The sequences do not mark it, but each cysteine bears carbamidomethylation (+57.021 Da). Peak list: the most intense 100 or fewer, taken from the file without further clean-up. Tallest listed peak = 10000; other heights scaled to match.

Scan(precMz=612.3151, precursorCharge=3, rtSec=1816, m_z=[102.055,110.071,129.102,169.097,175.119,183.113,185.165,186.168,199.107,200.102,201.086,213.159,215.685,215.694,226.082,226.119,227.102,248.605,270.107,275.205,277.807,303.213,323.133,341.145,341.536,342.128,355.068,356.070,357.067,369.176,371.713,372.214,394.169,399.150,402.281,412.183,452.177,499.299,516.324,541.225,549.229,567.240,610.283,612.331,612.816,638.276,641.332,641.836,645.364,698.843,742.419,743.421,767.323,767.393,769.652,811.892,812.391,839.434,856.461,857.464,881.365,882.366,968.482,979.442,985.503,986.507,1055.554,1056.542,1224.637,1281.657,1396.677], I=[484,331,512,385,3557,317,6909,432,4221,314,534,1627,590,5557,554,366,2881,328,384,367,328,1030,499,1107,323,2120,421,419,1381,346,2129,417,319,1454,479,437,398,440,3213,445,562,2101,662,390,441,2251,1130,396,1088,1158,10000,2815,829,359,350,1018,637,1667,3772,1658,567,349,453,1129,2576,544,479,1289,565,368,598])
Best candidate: VIPEDGPAAQ[Deamidated]NPENVKR
Assignment confidence: 95%
Calculated mass: 1833.9221 Da; Intensity explained: 76%; Source protein: 2-oxoglutarate dehydrogenase complex component E1 (OGDH, Q02218); Residues: 884-900; Protein's organism: Homo sapiens
Identified fragments: 102.055 -> imm E; 169.097 -> int. PA; 175.119 -> y1; 185.165 -> a2; 186.168 -> a2 isotope; 199.107 -> int. PE-CO; 201.086 -> int. AQ[Deamidated]; 213.159 -> b2; 226.119 -> int. GPA; 227.102 -> int. PE; 270.107 -> int. DGP; 303.213 -> y2; 341.145 -> int. Q[Deamidated]NP; 342.128 -> int. PED; 369.176 -> int. PAAQ[Deamidated]; 371.713 -> y6^2+; 372.214 -> y6^2+ isotope; 399.150 -> int. PEDG; 402.281 -> y3; 412.183 -> int. AQ[Deamidated]NP; 499.299 -> y4-NH3; 516.324 -> y4; 567.240 -> int. PEDGPA; 641.332 -> y12^2+; 641.836 -> y12^2+ isotope; 645.364 -> y5; 698.843 -> y13^2+; 742.419 -> y6; 743.421 -> y6 isotope; 811.892 -> y15^2+; 812.391 -> y15^2+ isotope; 839.434 -> y7-NH3; 856.461 -> y7; 857.464 -> y7 isotope; 968.482 -> y8-NH3; 985.503 -> y8; 986.507 -> y8 isotope; 1056.542 -> y9; 1224.637 -> y11; 1281.657 -> y12; 1396.677 -> y13

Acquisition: The sample: material: SDS-PAGE gel band of immunoprecipitate; treatment: immunoprecipitation with monoclonal antibody; extract: antibody pull-down, in-gel digest. Proteolysis was carried out with trypsin. Spectra were acquired by HCD fragmentation.